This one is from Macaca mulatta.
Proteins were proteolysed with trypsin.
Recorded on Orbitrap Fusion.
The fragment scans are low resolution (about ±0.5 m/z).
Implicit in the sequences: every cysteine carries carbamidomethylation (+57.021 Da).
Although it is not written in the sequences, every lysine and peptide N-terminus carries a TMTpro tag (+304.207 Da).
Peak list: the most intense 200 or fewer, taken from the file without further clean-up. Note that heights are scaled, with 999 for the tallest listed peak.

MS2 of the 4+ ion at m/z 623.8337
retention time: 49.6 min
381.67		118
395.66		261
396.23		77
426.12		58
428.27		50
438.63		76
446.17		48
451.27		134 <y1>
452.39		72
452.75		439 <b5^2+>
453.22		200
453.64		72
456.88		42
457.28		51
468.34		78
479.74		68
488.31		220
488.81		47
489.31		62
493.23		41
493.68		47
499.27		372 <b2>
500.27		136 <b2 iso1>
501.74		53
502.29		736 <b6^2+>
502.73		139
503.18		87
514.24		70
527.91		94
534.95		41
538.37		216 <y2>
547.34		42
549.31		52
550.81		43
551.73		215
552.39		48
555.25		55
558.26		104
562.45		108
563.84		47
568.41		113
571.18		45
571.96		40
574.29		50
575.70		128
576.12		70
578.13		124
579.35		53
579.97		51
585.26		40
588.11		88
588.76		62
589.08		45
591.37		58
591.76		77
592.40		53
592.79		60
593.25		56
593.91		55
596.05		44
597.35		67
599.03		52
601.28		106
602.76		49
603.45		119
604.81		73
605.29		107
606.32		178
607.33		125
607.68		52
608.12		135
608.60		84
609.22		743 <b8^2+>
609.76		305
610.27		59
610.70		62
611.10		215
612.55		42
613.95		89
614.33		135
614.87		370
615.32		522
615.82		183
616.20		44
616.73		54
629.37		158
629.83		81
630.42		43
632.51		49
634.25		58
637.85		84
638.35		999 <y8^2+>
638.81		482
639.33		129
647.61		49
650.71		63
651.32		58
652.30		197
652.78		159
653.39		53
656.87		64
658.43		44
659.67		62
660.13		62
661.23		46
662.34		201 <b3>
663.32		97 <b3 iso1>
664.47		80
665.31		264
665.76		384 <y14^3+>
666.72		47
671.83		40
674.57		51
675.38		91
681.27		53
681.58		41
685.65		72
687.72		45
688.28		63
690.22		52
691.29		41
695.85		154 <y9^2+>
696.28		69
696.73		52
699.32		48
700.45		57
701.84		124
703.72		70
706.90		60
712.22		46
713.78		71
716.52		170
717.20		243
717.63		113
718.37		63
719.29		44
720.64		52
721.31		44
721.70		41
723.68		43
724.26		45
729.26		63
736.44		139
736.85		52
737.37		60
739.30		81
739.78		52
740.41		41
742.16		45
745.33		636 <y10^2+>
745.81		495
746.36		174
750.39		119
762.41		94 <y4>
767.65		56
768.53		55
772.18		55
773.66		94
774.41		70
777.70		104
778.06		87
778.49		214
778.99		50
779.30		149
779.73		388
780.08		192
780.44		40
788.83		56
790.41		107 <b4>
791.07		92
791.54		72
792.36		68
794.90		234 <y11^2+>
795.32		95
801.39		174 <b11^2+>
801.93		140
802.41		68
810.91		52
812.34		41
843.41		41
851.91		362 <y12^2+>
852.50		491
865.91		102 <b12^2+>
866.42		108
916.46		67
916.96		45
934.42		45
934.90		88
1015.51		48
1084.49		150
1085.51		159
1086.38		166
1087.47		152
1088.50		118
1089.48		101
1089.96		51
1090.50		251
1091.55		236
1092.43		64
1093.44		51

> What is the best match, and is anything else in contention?
GHYQNVVDVREEHSSK
P(correct): 99%